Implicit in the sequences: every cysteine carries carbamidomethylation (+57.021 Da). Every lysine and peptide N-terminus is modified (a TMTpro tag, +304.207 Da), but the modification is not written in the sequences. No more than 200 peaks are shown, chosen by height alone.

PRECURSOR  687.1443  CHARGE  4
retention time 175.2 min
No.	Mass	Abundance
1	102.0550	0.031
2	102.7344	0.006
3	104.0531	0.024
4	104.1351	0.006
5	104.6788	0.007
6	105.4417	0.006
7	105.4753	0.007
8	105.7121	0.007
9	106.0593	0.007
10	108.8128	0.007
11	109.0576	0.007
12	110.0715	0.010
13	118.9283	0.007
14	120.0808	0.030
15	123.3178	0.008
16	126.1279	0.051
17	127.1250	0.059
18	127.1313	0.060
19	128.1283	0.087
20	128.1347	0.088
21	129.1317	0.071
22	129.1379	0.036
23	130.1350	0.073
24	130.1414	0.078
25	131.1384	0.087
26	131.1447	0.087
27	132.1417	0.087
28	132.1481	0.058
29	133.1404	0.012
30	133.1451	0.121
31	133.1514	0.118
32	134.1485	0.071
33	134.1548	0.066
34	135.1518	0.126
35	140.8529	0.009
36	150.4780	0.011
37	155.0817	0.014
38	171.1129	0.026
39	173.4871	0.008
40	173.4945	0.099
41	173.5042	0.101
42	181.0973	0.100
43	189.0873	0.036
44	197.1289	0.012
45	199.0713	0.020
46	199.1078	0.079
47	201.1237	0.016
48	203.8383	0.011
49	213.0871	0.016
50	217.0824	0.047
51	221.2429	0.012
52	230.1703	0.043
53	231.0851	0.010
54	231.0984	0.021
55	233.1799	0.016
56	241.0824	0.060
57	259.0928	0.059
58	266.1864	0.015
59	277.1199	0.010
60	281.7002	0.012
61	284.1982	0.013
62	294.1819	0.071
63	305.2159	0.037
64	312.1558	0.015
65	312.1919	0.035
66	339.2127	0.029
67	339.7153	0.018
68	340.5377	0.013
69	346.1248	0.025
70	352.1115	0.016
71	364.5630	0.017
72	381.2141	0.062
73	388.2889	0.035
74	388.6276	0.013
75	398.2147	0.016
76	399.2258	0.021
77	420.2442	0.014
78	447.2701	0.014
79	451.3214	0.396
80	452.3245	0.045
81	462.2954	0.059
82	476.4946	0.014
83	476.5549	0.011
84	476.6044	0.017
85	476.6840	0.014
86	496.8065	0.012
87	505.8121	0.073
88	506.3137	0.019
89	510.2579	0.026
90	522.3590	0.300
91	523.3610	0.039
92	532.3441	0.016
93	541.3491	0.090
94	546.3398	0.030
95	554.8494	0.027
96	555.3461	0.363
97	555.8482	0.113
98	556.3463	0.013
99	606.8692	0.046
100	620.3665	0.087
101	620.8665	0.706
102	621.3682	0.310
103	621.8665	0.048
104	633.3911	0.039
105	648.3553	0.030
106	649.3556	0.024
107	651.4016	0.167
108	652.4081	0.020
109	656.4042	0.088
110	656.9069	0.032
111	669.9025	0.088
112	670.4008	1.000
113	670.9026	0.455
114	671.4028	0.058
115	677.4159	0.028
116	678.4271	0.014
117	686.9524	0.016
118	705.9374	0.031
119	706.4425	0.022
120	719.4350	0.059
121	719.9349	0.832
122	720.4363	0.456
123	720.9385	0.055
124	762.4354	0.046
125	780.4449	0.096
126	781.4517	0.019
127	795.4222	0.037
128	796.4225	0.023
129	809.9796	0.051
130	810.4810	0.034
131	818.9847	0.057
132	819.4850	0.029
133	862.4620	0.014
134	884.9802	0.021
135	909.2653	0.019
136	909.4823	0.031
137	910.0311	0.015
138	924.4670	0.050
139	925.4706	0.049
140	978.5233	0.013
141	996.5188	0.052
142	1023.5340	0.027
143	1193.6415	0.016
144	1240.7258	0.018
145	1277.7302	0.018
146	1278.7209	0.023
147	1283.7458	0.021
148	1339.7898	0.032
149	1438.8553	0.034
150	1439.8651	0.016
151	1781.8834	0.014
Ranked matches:
#1 KGESVMVVPTLSEEEAK (confident, 99%)
Modifications: only the fixed ones; Formula: C102[13C]21H208N22[15N]6O38S; Monoisotopic mass: 2744.5452 Da; Matched intensity: 81%; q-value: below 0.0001; Protein match: Peroxiredoxin-6 (Prdx6, O08709); Protein's organism: Mus musculus; Measured neutral mass: 2744.548 Da
Fragment annotation: 451.3214 = y1+, 522.3590 = y2+, 651.4016 = y3+, 780.4449 = y4+, 909.4823 = y5+, 996.5188 = y6+, 462.2954 = b3++, 505.8121 = b4++, 555.3461 = b5++, 1240.7258 = b6+, 620.8665 = b6++, 1339.7898 = b7+, 670.4008 = b7++, 1438.8553 = b8+, 719.9349 = b8++, 818.9847 = b10++, 633.3911 = y3-H2O+, 762.4354 = y4-H2O+, 496.8065 = b4-H2O++, 546.3398 = b5-H2O++, 809.9796 = b10-H2O++, 910.0311 = b12-H2O++, 171.1129 = int. PT-CO, 181.0973 = int. PT-H2O, 189.0873 = int. ES-CO, 197.1289 = int. VP, 199.0713 = int. ES-H2O, 199.1078 = int. PT, 201.1237 = int. LS, 217.0824 = int. ES, 231.0984 = int. EE-CO, 241.0824 = int. EE-H2O, 259.0928 = int. EE, 294.1819 = int. PTL-H2O, 312.1919 = int. PTL, 346.1248 = int. SEE, 399.2258 = int. PTLS, 102.0550 = imm E, 104.0531 = imm M, 305.2159 = cleaved tag, 126.1279 = reporter, 127.1250 = reporter, 127.1313 = reporter, 128.1283 = reporter, 128.1347 = reporter, 129.1317 = reporter, 129.1379 = reporter, 130.1350 = reporter, 130.1414 = reporter, 131.1384 = reporter, 131.1447 = reporter, 132.1417 = reporter, 132.1481 = reporter, 133.1404 = reporter, 133.1451 = reporter, 133.1514 = reporter, 134.1485 = reporter, 134.1548 = reporter, 135.1518 = reporter, 452.3245 = y1+ isotope, 506.3137 = b4++ isotope, 523.3610 = y2+ isotope, 555.8482 = b5++ isotope, 556.3463 = b5++ 2nd isotope, 621.3682 = b6++ isotope, 621.8665 = b6++ 2nd isotope, 652.4081 = y3+ isotope, 670.9026 = b7++ isotope, 671.4028 = b7++ 2nd isotope, 720.4363 = b8++ isotope, 720.9385 = b8++ 2nd isotope, 781.4517 = y4+ isotope, 810.4810 = b10-H2O++ isotope, 819.4850 = b10++ isotope, 1439.8651 = b8+ isotope
Further peaks fit a co-eluting peptide: DVEFEVVGDSPEK, 3+, precursor 686.70. Ions: 648.3553 = b3+, 677.4159 = y3+, 795.4222 = b4+, 924.4670 = b5+, 1023.5340 = b6+

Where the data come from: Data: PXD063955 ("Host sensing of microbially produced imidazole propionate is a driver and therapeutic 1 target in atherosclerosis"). The biological source of the sample is Mus musculus. Digestion of the proteins employed trypsin. Run on Orbitrap Fusion, fragmented with HCD.